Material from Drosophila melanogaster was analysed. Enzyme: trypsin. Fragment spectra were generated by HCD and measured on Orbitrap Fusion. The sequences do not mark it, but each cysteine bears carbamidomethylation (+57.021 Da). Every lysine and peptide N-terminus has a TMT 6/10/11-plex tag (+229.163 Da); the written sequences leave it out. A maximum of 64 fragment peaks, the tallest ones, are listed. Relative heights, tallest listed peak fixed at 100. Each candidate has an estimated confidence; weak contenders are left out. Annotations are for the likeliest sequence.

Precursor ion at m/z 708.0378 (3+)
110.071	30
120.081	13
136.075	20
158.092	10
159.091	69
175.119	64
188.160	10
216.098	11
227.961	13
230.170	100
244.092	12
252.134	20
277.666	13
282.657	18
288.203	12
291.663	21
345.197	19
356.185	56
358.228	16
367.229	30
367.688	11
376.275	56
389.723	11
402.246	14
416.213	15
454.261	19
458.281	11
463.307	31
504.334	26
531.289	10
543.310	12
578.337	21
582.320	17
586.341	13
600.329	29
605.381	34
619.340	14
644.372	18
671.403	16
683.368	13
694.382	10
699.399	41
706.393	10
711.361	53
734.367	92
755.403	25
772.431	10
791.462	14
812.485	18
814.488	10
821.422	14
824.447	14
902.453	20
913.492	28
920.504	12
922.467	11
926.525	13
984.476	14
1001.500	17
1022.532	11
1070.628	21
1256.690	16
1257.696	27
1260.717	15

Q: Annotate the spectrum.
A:
376.275,y1 +K
504.334,y2 +Q
605.381,y3 +T
791.462,y4 +W
920.504,y5 +E
358.228,b1 +Q
619.340,b3 +FN
734.367,b4 +D
902.453,b6 +PA
120.081,F immonium
159.091,W immonium
230.170,intact tag

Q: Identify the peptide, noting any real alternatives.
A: QFNDPATQAEWTQK
Confidence: 0.99

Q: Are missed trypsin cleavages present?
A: There are none.

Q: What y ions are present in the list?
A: y1, y2, y3, y4 and y5.

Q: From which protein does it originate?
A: LP03737p1 (zip-RC, J7JVR0), residues 21 to 34 (not unique: other genes encoding it, 3).

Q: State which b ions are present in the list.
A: b1, b3, b4 and b6.